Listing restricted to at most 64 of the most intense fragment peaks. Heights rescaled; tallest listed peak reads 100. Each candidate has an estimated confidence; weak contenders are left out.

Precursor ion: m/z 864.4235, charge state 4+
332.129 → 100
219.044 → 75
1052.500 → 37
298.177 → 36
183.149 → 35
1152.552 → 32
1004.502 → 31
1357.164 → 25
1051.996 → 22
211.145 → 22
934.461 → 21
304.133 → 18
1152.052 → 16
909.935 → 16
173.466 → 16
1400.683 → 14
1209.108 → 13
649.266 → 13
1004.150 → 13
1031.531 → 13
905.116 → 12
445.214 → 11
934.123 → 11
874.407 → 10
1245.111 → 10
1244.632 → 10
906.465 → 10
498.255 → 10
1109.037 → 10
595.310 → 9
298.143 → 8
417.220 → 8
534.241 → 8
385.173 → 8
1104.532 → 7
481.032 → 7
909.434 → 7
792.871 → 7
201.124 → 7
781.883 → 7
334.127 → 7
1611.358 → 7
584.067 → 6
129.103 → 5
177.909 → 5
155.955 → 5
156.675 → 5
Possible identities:
1. C[+58.0055]GLLPISPEALSLGEVAYHDYHGILVDEEEK (fairly confident)
Formula: C154H236N36O52S
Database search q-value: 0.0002
Taxon: Homo sapiens
Precursor neutral mass: 3453.665 Da
Matched peaks:
* 332.129 = b3+
* 219.044 = b2+
* 1052.500 = y18++ M+1
* 298.177 = internal PIS
* 183.149 = internal LP-CO
* 1152.552 = y20++ M+1
* 1357.164 = y24++
* 1051.996 = y18++
* 211.145 = internal LP
* 934.461 = y25+++ M+1
* 304.133 = a3+
* 1152.052 = y20++
* 1400.683 = y25++
* 649.266 = y5+
* 1004.150 = y27+++
* 1031.531 = y9+
* 905.116 = y24+++
* 445.214 = b4+
* 934.123 = y25+++
* 595.310 = internal PISPEA
* 298.143 = internal PEA
* 417.220 = a4+
* 534.241 = y4+
* 385.173 = internal SPEA
* 909.434 = y15++
* 201.124 = internal IS
* 129.103 = y1-H2O+

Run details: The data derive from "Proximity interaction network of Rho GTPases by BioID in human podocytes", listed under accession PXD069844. Source species: Homo sapiens. Conditions of this sample: material: immortalized podocytes, streptavidin pulldown; treatment: BioID bait Rac1; genotype: nucleotide-free mutant. Digestion: trypsin. Run on Orbitrap Fusion.